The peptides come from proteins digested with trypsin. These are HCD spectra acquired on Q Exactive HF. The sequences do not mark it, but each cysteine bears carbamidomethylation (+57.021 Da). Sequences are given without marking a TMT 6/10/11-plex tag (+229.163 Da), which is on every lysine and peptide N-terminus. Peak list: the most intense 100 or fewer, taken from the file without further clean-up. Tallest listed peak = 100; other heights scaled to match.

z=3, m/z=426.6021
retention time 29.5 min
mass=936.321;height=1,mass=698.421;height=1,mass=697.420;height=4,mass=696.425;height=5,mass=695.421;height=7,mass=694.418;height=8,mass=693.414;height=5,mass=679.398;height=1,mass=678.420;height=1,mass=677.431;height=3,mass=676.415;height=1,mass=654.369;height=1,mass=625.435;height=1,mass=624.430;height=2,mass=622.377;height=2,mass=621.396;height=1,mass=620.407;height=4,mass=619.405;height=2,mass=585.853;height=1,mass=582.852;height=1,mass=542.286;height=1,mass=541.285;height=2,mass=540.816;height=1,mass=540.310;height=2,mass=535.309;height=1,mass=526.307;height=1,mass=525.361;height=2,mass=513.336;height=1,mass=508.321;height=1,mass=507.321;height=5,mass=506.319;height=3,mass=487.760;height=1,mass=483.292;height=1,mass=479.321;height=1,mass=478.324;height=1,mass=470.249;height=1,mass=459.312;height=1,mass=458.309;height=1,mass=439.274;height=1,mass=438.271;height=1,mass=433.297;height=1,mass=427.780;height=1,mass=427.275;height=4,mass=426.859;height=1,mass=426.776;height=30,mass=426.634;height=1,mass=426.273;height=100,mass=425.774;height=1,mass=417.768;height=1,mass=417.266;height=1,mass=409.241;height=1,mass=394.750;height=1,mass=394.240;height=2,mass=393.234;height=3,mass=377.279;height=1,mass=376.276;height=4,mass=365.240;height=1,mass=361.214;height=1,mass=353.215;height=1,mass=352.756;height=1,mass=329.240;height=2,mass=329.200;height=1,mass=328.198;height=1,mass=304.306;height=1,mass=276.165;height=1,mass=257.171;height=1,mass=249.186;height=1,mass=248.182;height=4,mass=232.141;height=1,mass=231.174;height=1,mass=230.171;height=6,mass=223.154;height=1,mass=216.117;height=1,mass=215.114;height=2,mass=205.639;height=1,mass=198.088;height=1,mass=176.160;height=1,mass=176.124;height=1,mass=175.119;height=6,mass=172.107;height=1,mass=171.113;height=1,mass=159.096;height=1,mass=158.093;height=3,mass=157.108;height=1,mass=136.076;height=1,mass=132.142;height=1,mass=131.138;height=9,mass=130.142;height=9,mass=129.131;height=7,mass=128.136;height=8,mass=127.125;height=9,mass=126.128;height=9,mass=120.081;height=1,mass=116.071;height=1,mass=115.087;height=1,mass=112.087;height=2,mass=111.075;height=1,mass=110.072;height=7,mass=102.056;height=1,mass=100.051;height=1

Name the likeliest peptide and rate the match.
VPVVLAGHTR, probability 99%

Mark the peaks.
175.12 → y1
276.17 → y2
470.25 → y4
541.29 → y5
654.37 → y6
329.24 → b1
525.36 → b3
624.43 → b4
157.11 → y1-H2O
158.09 → y1-NH3
110.07 → H immonium
112.09 → R-NH3 immonium
230.17 → tag ion
126.13 → reporter
127.13 → reporter
128.14 → reporter
129.13 → reporter
130.14 → reporter
131.14 → reporter
111.08 → H immonium+i
132.14 → reporter+i
159.10 → y1-NH3+i
176.12 → y1+i
231.17 → tag ion+i
542.29 → y5+i
625.44 → b4+i

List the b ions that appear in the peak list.
b1, b3 and b4.

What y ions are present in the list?
y1, y2, y4, y5 and y6.

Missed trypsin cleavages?
Count: 0.

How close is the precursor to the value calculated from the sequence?
The expected m/z is 426.6012, making the error +2.1 ppm.